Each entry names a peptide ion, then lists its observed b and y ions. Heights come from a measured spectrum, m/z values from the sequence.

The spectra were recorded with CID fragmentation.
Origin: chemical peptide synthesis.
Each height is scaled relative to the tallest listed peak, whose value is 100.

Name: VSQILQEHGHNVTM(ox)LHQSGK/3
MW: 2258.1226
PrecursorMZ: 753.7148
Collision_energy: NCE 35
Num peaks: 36
291.166 5 y3
315.166 9 b3
419.225 4 y4
428.250 11 b4
459.229 18 y8^2
468.251 1 b8^2
541.334 8 b5
556.284 13 y5
565.291 14 b10^2
565.785 14 y10^2
622.313 31 b11^2
634.314 8 y11^2
662.825 21 y12^2
669.368 10 y6
669.393 10 b6
671.847 40 b12^2
731.354 31 y13^2
795.876 12 y14^2
795.888 12 b14^2
798.436 5 b7
816.403 9 y7
852.430 22 b15^2
859.905 28 y15^2
916.447 100 y16^2
917.451 58 y8
935.495 8 b8
984.989 8 b17^2
992.516 1 b9
1016.519 5 y9
1028.505 29 b18^2
1037.018 8 y18^2
1080.534 15 y19^2
1129.575 6 b10
1130.562 10 y10
1243.618 1 b11
1342.686 3 b12

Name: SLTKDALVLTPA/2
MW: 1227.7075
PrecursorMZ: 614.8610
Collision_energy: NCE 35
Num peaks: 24
187.108 31 y2
201.123 1 b2
288.155 42 y3
302.171 1 b3
308.669 1 b6^2
365.211 1 b7^2
401.239 11 y4
430.266 1 b4
464.279 1 y9^2
471.287 3 b9^2
500.308 11 y5
514.803 4 y10^2
521.811 12 b10^2
545.293 1 b5
684.429 1 y7
729.414 13 b7
799.456 1 y8
828.483 35 b8
927.551 1 y9
941.567 68 b9
1028.599 2 y10
1042.614 100 b10
1139.667 1 b11
1141.683 1 y11

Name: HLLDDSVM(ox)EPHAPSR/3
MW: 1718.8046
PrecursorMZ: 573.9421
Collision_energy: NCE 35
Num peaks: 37
175.119 1 y1
240.134 1 b4^2
251.150 22 b2
262.151 1 y2
284.154 4 y5^2
332.680 10 y6^2
341.164 1 b6^2
359.204 15 y3
364.234 3 b3
390.698 1 b7^2
397.201 1 y7^2
430.241 9 y4
464.216 2 b8^2
470.719 8 y8^2
479.261 4 b4
520.253 3 y9^2
563.769 20 y10^2
577.263 1 b10^2
594.288 8 b5
621.283 14 y11^2
645.793 5 b11^2
664.353 14 y6
678.796 20 y12^2
681.311 8 b12^2
681.320 8 b6
735.338 100 y13^2
773.354 1 b14^2
780.389 5 b7
791.880 23 y14^2
793.395 6 y7
927.424 2 b8
940.431 4 y8
1039.499 1 y9
1056.467 4 b9
1126.531 1 y10
1153.519 1 b10
1356.585 1 y12

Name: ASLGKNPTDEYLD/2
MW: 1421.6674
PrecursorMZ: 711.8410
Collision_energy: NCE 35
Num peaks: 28
247.129 13 y2
272.160 1 b3
286.164 1 b6^2
329.182 2 b4
385.214 1 b8^2
410.192 11 y3
457.277 17 b5
507.249 6 b10^2
539.235 8 y4
571.320 42 b6
576.264 2 y10^2
588.780 55 b11^2
632.806 24 y11^2
645.322 100 b12^2
654.262 8 y5
668.373 3 b7
676.322 4 y12^2
755.309 2 y6
769.420 12 b8
852.362 35 y7
884.447 19 b9
966.405 16 y8
1013.490 35 b10
1094.500 3 y9
1151.521 13 y10
1176.553 57 b11
1264.606 1 y11
1289.637 1 b12

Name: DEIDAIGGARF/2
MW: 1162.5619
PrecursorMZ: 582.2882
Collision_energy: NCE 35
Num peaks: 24
166.086 1 y1
245.077 17 b2
254.137 1 y5^2
322.187 10 y2
346.198 1 y7^2
358.161 10 b3
393.224 4 y3
403.711 1 y8^2
450.246 26 y4
460.253 9 y9^2
473.188 6 b4
499.749 74 b10^2
507.267 100 y5
544.225 24 b5
620.352 27 y6
657.309 48 b6
691.389 11 y7
714.330 16 b7
771.352 3 b8
806.416 29 y8
842.389 8 b9
919.500 11 y9
998.490 18 b10
1048.542 1 y10

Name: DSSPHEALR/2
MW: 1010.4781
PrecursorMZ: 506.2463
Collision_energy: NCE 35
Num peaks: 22
175.119 30 y1
203.066 2 b2
244.645 3 y4^2
288.203 6 y2
290.098 1 b3
313.174 34 y5^2
327.130 1 b6^2
359.240 41 y3
361.701 100 y6^2
387.151 4 b4
405.217 30 y7^2
419.190 5 b8^2
448.733 81 y8^2
488.283 87 y4
524.210 5 b5
625.342 14 y5
653.253 22 b6
722.394 33 y6
724.290 4 b7
809.426 6 y7
837.374 12 b8
896.458 1 y8

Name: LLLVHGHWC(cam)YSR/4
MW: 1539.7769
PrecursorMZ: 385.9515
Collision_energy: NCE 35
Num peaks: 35
175.119 2 y1
213.111 1 y3^2
227.175 11 b2
262.151 3 y2
288.697 1 b5^2
293.126 1 y4^2
303.466 1 y6^3
317.208 1 b6^2
319.520 2 b8^3
322.473 1 y7^3
340.259 1 b3
368.159 13 y8^3
372.864 2 b9^3
386.166 1 y5^2
401.182 5 y9^3
425.214 4 y3
427.218 1 b10^3
438.877 97 y10^3
439.328 97 b4
454.695 1 y6^2
456.229 1 b11^3
476.572 100 y11^3
478.777 1 b8^2
483.206 6 y7^2
551.735 11 y8^2
558.792 1 b9^2
576.387 1 b5
585.245 2 y4
601.270 8 y9^2
633.408 1 b6
640.324 1 b10^2
770.467 1 b7
771.324 1 y5
908.383 1 y6
965.405 1 y7

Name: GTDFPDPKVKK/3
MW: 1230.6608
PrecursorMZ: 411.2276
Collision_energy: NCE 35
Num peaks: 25
138.108 1 y2^2
147.113 1 y1
159.076 10 b2
187.642 1 y3^2
251.689 1 y4^2
274.103 2 b3
275.208 1 y2
300.216 100 y5^2
357.729 1 y6^2
374.276 1 y3
406.255 3 y7^2
421.172 6 b4
479.237 1 b9^2
479.790 24 y8^2
502.371 1 y4
518.225 1 b5
537.303 84 y9^2
543.285 1 b10^2
587.827 1 y10^2
599.424 4 y5
633.251 13 b6
714.451 1 y6
811.504 1 y7
957.468 1 b9
958.572 1 y8

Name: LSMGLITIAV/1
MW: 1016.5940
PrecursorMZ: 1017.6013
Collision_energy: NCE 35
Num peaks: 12
389.185 4 b4
403.255 9 y4
502.269 4 b5
516.339 19 y5
615.353 2 b6
629.423 11 y6
686.445 94 y7
716.401 19 b7
817.485 2 y8
829.485 5 b8
900.522 100 b9
904.517 1 y9

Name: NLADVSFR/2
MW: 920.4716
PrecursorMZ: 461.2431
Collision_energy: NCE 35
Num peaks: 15
175.119 1 y1
228.134 36 b2
299.171 15 b3
322.187 4 y2
347.680 1 y6^2
404.222 3 y7^2
409.219 15 y3
414.198 7 b4
508.288 9 y4
513.267 7 b5
600.299 2 b6
623.315 35 y5
694.352 100 y6
747.367 1 b7
807.436 1 y7

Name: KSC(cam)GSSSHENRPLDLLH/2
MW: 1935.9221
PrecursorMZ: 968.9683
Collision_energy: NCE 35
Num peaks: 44
269.161 1 y2
376.165 1 b3
382.245 7 y3
416.174 1 b8^2
433.186 1 b4
489.280 1 y8^2
497.272 2 y4
520.218 1 b5
607.250 1 b6
610.356 1 y5
615.768 1 b11^2
622.331 1 y10^2
664.294 1 b12^2
665.847 1 y11^2
694.282 1 b7
707.409 6 y6
709.363 1 y12^2
720.836 1 b13^2
752.879 1 y13^2
778.350 18 b14^2
781.390 1 y14^2
831.341 4 b8
834.892 18 b15^2
861.405 6 y15^2
863.510 4 y7
891.434 100 b16^2
904.921 33 y16^2
960.384 24 b9
977.553 10 y8
1074.427 3 b10
1106.595 6 y9
1230.528 7 b11
1243.654 5 y10
1327.581 1 b12
1330.686 3 y11
1417.718 2 y12
1440.665 3 b13
1504.750 1 y13
1555.692 19 b14
1561.772 2 y14
1668.776 2 b15
1721.802 1 y15
1781.860 4 b16
1808.834 1 y16